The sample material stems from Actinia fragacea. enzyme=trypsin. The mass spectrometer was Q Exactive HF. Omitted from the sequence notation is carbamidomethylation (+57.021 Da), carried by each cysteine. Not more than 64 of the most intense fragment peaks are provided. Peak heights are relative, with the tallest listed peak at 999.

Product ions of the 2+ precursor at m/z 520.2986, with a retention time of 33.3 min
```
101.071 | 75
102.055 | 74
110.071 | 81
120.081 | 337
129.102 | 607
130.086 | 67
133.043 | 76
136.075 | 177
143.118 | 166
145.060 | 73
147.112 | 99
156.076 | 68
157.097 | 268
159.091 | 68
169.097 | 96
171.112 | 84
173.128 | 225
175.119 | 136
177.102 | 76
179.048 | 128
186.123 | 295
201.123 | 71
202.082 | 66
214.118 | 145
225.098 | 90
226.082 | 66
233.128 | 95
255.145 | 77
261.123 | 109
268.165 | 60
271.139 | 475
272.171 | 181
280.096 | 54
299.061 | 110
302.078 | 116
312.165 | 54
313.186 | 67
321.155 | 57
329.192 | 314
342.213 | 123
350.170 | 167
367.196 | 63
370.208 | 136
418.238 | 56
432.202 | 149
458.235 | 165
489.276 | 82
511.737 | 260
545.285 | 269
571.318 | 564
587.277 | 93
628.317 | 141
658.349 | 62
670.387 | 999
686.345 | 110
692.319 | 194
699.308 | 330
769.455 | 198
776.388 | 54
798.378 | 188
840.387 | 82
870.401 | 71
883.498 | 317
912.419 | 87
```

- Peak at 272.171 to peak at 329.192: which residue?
  Here the gap is 57.021, a match for glycine (G) with its residue mass of 57.021.

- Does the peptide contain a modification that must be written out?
  No, nothing to report.

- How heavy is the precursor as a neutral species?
  1038.583 Da. Working: subtract the proton mass 1.00728 from the m/z, then multiply by 2.

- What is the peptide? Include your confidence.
  * GVNVVIEGPR | 99%

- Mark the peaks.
  102.055 imm(E)
129.102 a2
157.097 b2
175.119 y1
186.123 int(VN-CO)
214.118 int(VN)
255.145 y2-NH3
271.139 b3
272.171 y2
312.165 y3-NH3
313.186 int(VNV)
329.192 y3
342.213 a4
370.208 b4
458.235 y4
571.318 y5
670.387 y6
769.455 y7
883.498 y8

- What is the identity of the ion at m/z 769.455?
  Peak at m/z 769.455, assigned y7: the last 7 residues (VVIEGPR), charge 1+.

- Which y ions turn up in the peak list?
  y1, y2, y3, y4, y5, y6, y7 and y8.

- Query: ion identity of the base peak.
  The peak at m/z 670.387 is assigned to y6, which represents the last 6 residues (VIEGPR), charge 1+.

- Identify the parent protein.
  S-methyl-5'-thioadenosine phosphorylase (LOC116299159, A0A6P8I522, Actinia tenebrosa), residues 163 to 172.